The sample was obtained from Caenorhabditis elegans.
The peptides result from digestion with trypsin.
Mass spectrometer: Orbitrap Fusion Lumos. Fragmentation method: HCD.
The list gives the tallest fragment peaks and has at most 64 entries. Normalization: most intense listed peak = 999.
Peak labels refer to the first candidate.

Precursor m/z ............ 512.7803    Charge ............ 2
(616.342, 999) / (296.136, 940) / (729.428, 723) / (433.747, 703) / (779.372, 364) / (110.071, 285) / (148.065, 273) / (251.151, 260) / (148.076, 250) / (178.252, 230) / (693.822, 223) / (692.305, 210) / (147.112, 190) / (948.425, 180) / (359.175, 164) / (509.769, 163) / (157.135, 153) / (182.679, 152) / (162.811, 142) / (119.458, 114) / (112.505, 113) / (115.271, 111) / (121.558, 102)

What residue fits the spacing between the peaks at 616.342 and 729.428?
Measured gap 113.086 versus residue mass 113.084: a match to leucine or isoleucine (L/I).

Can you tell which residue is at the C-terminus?
K, lysine.

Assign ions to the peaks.
616.342 -> y6; 296.136 -> b3; 729.428 -> y7; 433.747 -> y8++; 779.372 -> b8; 110.071 -> Imm-H; 251.151 -> HL internal; 147.112 -> y1

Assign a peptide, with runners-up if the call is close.
TGHLAANNVK
Estimated probability: 99%